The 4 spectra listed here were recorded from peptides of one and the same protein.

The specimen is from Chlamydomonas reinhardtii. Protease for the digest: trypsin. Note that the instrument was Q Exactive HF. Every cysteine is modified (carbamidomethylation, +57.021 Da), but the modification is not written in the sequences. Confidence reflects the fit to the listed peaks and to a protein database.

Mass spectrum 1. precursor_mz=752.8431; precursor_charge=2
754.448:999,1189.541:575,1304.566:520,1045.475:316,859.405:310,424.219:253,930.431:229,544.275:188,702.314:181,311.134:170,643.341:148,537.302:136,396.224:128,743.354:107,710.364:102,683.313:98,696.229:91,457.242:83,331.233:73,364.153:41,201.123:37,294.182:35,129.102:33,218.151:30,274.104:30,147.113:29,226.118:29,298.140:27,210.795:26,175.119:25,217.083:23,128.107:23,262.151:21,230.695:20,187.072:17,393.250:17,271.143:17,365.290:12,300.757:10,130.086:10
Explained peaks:
- y1+, 147.113
- y2+, 294.182
- y3+, 457.242
- y4+, 544.275
- y5+, 643.341
- y7+, 859.405
- y9+, 1045.475
- y11+, 1189.541
- y12+, 1304.566
- b2+, 201.123
- y1-H2O+, 129.102
- y1-NH3+, 130.086
- b3-H2O+, 298.140
- int. GE, 187.072
- int. TD, 217.083
- int. TDG, 274.104
Peptide matches:
1) VTDGSGETDVSYFK, probability 99%

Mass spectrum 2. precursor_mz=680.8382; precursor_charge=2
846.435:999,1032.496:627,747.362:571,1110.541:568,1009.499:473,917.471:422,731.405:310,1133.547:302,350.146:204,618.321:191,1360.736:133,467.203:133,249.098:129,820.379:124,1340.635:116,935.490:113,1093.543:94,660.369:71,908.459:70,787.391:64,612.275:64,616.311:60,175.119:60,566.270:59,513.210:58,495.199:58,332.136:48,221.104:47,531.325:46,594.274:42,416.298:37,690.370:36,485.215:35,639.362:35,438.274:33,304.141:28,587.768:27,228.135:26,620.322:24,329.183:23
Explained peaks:
- y1+, 175.119
- y3+, 416.298
- y4+, 531.325
- y5+, 660.369
- y6+, 731.405
- y7+, 846.435
- y8+, 917.471
- y9+, 1032.496
- y10+, 1133.547
- b3+, 228.135
- b4+, 329.183
Peptide matches:
1) GGLTDADAEDLKR, probability 99%

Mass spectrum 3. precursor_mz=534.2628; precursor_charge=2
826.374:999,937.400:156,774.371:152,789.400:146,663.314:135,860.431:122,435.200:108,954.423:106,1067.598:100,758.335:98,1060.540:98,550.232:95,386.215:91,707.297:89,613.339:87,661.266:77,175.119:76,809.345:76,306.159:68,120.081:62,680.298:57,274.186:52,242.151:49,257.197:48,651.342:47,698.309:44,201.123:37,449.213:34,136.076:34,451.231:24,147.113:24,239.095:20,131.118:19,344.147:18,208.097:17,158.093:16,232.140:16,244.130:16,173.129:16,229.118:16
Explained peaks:
- y1+, 175.119
- y2+, 306.159
- y3+, 435.200
- y4+, 550.232
- y5+, 663.314
- y6+, 826.374
- y7+, 954.423
- b2+, 242.151
- y1-NH3+, 158.093
- y6-NH3+, 809.345
- y7-NH3+, 937.400
- int. LD-CO, 201.123
- int. LD, 229.118
- imm. Y, 136.076
Peptide matches:
1) IQYLDEMR, probability 99%

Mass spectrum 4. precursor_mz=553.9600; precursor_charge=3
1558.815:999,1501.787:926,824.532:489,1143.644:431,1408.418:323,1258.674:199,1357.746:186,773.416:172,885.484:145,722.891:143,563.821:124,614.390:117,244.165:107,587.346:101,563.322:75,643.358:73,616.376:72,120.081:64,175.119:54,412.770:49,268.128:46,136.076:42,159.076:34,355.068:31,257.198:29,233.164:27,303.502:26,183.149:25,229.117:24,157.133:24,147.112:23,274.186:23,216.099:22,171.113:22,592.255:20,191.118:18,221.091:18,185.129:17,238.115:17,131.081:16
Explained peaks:
- y1+, 175.119
- y9+, 1143.644
- y10+, 1258.674
- y11+, 1357.746
- y12++, 722.891
- y13+, 1501.787
- y14+, 1558.815
- b2+, 159.076
- b3+, 216.099
- y5-NH3+, 643.358
- y7-NH3+, 885.484
- y9-H2O++, 563.322
- y9-NH3++, 563.821
- a2+, 131.081
- int. EV, 229.117
Peptide matches:
1) TGGSVDQLLEEVTRR, probability 99%

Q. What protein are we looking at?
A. Uncharacterized protein (CHLRE_10g452450v5, A0A2K3DB95).

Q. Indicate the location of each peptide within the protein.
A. GGLTDADAEDLKR (527-539), IQYLDEMR (823-830), TGGSVDQLLEEVTRR (874-888), VTDGSGETDVSYFK (899-912).

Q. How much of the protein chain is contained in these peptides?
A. That is 50 of 1046 residues, so 5%.